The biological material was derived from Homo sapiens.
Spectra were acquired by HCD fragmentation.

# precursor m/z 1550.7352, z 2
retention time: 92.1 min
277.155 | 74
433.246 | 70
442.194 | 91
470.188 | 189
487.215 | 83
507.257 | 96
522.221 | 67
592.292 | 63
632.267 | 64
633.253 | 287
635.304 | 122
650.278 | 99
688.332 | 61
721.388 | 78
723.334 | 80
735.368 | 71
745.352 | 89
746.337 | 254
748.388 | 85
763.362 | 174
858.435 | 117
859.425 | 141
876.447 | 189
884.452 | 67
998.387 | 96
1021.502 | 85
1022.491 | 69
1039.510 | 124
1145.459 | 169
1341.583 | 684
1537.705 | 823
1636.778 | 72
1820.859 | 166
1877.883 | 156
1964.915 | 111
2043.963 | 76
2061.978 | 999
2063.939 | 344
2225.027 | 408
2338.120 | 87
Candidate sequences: {"QSDGVYLIYPSGPSVPVPVFC[Carbamidomethyl]DMTTEGGK": "confident"}
Mods: carbamidomethylation on C21
Chemical formula: C138H210N32O45S2
Precursor error: -0.3 ppm
Matched intensity: 86%
Bonds covered: 15 of 28
Source protein: Microfibril-associated glycoprotein 4 (MFAP4, P55083)
Order not shown by the fragments: Q1-V5, P13-S14, P16-V17, P18-V19, C21-D22, T24-K29
Annotation:
y6	592.292
y7	723.334
y9	998.387
y10	1145.459
y12	1341.583
y14	1537.705
y15	1636.778
y17	1820.859
y18	1877.883
y19	1964.915
y20	2061.978
y21	2225.027
y22	2338.120
b5	487.215
b6	650.278
b7	763.362
b8	876.447
b9	1039.510
y20-H2O	2043.963
b5-NH3	470.188
b6-H2O	632.267
b6-NH3	633.253
b7-H2O	745.352
b7-NH3	746.337
b8-H2O	858.435
b8-NH3	859.425
b9-H2O	1021.502
b9-NH3	1022.491
a7	735.368
internal-YL	277.155
internal-GVYL	433.246